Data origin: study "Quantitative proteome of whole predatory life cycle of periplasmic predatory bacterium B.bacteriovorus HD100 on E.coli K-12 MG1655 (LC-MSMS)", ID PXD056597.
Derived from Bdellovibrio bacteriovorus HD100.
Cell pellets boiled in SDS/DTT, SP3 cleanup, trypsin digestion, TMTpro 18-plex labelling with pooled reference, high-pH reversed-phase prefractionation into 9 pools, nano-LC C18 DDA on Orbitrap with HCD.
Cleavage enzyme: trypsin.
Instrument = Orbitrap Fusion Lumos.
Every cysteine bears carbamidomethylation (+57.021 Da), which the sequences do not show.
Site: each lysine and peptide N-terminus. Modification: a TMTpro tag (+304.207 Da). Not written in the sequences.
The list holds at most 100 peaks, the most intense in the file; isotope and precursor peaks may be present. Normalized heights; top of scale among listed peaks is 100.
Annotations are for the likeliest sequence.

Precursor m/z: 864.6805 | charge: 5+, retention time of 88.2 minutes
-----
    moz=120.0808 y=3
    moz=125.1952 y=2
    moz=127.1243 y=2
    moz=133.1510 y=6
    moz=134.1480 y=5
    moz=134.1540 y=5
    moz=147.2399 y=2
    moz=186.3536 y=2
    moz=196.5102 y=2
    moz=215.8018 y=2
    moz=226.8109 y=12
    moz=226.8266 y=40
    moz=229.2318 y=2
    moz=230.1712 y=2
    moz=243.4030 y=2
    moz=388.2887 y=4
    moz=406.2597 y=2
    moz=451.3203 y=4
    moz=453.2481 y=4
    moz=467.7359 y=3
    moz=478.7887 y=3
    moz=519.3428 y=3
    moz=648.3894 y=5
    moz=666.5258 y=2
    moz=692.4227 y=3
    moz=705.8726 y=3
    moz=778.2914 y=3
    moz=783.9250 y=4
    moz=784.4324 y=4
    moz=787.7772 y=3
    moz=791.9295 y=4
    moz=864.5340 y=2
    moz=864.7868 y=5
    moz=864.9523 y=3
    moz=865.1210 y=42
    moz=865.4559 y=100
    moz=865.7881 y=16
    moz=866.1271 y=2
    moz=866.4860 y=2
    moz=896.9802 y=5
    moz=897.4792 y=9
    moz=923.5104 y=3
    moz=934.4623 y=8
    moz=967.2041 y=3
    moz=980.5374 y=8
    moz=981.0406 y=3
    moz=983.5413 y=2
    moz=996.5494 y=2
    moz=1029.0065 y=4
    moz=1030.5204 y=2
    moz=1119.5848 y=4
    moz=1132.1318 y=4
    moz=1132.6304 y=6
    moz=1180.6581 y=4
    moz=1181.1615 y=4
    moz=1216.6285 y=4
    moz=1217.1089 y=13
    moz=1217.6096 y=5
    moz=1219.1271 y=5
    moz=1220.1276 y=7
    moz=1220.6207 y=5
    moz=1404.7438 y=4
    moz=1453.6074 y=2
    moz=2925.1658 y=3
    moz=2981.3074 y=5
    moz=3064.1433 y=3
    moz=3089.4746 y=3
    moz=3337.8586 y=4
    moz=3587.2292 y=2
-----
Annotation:
ion	m/z
y8+	934.4623
y8++	467.7359
y12+	1404.7438
y14++ +EK	983.5413
y17++ +PTV	1132.1318
y18++ +P	1180.6581
b1+ +T	406.2597
b2+ +L	519.3428
b3+ +E	648.3894
b7+	1119.5848
b10++ +FFK	923.5104
b11++ +N	980.5374
y9-NH3+	1030.5204
imm(F)	120.0808
reporter	127.1243
reporter	133.1510
reporter	134.1480
reporter	134.1540
b11++ isotope	981.0406
y17++ isotope	1132.6304
y18++ isotope	1181.1615
Possible identities:
  TLEQEVDFFKNPPTVEKPFIIPAYEGEIR [high, 90%]
Molecular formula: C183[13C]21H315N39[15N]6O56; Theoretical neutral mass: 4318.3711 Da; Error: -1.2 ppm; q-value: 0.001; Species: Bdellovibrio bacteriovorus